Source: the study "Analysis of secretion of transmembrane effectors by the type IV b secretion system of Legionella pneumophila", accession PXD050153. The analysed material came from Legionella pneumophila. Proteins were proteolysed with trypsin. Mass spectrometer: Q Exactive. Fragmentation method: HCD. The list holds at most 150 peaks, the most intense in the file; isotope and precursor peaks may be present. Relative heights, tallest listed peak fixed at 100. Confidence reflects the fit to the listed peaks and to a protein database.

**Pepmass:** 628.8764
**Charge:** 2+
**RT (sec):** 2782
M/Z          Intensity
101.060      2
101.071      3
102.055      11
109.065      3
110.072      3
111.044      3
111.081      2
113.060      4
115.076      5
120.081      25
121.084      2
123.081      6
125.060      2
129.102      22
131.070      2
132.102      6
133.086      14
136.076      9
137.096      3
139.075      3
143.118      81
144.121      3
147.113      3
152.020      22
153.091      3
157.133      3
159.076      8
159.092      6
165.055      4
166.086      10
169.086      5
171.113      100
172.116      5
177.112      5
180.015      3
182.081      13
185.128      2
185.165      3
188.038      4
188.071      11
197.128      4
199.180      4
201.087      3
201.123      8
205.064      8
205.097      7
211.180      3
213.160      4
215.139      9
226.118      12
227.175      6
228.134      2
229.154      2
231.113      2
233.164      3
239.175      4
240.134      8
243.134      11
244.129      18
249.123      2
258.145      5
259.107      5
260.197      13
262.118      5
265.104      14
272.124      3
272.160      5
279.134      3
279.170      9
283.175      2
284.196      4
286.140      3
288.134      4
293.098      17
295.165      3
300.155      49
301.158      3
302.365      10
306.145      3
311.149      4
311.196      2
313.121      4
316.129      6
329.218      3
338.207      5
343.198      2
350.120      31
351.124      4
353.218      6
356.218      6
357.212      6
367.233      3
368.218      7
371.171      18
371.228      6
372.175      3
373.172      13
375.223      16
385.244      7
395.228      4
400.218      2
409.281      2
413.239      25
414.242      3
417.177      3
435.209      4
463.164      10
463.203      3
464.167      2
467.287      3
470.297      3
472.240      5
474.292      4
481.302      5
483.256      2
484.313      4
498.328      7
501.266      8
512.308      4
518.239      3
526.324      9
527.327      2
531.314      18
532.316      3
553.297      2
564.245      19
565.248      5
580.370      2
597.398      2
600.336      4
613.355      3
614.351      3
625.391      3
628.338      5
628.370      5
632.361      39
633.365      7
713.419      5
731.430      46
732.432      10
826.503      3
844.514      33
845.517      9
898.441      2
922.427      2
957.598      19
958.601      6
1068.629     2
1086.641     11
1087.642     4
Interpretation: GLELLVTGVDKL - confident
PTMs: none
Formula: C57H101N13O18
Calculated monoisotopic mass: 1255.7388 Da
Error: -0.4 ppm
Intensity explained: 57%
Bond coverage: 10 of 11
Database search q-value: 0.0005
Cleavage: one end was not made by the enzyme
Order taken from the database: G1-L2
Peaks accounted for: 102.055 = E immonium, 132.102 = y1, 143.118 = a2, 144.121 = a2 13C, 159.076 = internal TG, 171.113 = b2, 172.116 = b2 13C, 185.165 = internal LV-CO, 199.180 = internal LL-CO, 201.123 = internal VT, 213.160 = internal LV, 215.139 = internal LE-CO, 227.175 = internal LL, 240.134 = internal VTG-H2O, 243.134 = internal LE, 244.129 = internal DK, 258.145 = internal VTG, 260.197 = y2, 272.124 = internal GVD, 272.160 = a3, 300.155 = b3, 301.158 = b3 13C, 338.207 = internal LEL-H2O, 343.198 = internal VDK, 356.218 = internal LEL, 357.212 = y3-H2O, 371.228 = internal LVTG, 373.172 = internal TGVD, 375.223 = y3, 385.244 = a4, 395.228 = b4-H2O, 400.218 = internal GVDK, 413.239 = b4, 414.242 = b4 13C, 470.297 = y9-H2O²⁺, 474.292 = y4, 498.328 = a5, 526.324 = b5, 527.327 = b5 13C, 531.314 = y5, 532.316 = y5 13C, 597.398 = a6, 614.351 = y6-H2O, 625.391 = b6, 632.361 = y6, 633.365 = y6 13C, 713.419 = y7-H2O, 731.430 = y7, 732.432 = y7 13C, 826.503 = y8-H2O, 844.514 = y8, 845.517 = y8 13C, 957.598 = y9, 958.601 = y9 13C, 1068.629 = y10-H2O, 1086.641 = y10, 1087.642 = y10 13C